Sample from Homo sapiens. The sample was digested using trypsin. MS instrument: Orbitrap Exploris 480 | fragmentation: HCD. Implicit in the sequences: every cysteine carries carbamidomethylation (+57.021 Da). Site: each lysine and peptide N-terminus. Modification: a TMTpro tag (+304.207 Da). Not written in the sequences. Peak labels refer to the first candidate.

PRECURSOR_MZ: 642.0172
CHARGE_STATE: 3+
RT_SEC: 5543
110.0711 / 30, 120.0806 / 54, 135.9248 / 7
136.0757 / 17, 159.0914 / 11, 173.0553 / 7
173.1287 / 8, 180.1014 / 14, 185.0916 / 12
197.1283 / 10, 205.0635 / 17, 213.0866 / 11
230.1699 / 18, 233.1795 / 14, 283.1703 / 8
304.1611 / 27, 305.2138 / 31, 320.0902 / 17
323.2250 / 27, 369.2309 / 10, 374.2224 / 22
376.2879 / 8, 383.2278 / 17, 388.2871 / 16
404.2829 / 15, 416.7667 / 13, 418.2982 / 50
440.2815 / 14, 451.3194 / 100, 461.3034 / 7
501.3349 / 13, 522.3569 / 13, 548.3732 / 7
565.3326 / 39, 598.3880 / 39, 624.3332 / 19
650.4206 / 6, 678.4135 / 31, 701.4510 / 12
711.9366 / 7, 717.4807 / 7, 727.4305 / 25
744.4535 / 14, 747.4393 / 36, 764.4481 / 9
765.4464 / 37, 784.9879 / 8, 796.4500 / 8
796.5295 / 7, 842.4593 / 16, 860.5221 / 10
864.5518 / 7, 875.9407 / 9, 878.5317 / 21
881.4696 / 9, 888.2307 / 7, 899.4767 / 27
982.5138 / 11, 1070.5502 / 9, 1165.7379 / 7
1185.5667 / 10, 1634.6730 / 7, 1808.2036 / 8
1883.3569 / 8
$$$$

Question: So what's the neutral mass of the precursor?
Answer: Take the m/z, subtract 1.00728, multiply what remains by 3, and you get 1923.030 Da.

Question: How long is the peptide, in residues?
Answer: 11 residues in total.

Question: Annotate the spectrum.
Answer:
451.3194 y(1) +K
598.3880 y(2) +F
727.4305 y(3) +E
842.4593 y(4) +D
899.4767 y(5) +G
418.2982 b(1) +L
565.3326 b(2) +M[Oxidation]
678.4135 b(3) +L
765.4464 b(4) +S
878.5317 b(5) +L
881.4696 y(5)-H2O
982.5138 y(6)-CH4SO
501.3349 b(2)-CH4SO
701.4510 b(4)-CH4SO
747.4393 b(4)-H2O
860.5221 b(5)-H2O
650.4206 a(3)
173.0553 internal-GD
205.0635 internal-M[Oxidation]G
320.0902 internal-M[Oxidation]GD
120.0806 imm(F)
305.2138 cleaved tag

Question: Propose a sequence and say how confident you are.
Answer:
1. LM[Oxidation]LSLM[Oxidation]GDEFK (0.99)